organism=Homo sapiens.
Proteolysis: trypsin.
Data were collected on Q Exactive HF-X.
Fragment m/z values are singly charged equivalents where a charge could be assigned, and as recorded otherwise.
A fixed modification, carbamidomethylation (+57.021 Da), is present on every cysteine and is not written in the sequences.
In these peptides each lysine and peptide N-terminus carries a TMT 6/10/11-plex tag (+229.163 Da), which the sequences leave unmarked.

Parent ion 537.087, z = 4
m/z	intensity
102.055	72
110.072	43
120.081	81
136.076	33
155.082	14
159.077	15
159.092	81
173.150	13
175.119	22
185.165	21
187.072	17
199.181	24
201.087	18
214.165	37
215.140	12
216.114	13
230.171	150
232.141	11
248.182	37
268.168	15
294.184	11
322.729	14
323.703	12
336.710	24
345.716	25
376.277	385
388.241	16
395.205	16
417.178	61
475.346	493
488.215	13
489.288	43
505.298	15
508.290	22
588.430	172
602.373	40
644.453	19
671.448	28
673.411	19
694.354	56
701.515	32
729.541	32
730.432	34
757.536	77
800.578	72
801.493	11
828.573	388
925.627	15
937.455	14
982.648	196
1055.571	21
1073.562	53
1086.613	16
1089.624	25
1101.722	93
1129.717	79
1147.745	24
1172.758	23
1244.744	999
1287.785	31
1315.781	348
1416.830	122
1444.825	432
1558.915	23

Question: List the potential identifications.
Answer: GKLAPGFDAELIVK (confidence 99%)

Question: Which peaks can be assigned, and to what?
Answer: [(376.277, "y1"), (475.346, "y2"), (588.430, "y3"), (701.515, "y4"), (644.453, "b2"), (322.729, "b2(2+)"), (757.536, "b3"), (828.573, "b4"), (925.627, "b5"), (982.648, "b6"), (1129.717, "b7"), (1244.744, "b8"), (1315.781, "b9"), (1444.825, "b10"), (729.541, "a3"), (800.578, "a4"), (1101.722, "a7"), (1287.785, "a9"), (1416.830, "a10"), (155.082, "internal PG"), (159.077, "internal DA-28"), (187.072, "internal DA"), (201.087, "internal AE"), (417.178, "internal PGFD"), (488.215, "internal PGFDA"), (102.055, "immonium E"), (120.081, "immonium F"), (230.171, "tag ion")]

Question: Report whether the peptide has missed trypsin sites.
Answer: The enzyme failed to cut after K2, giving a count of 1.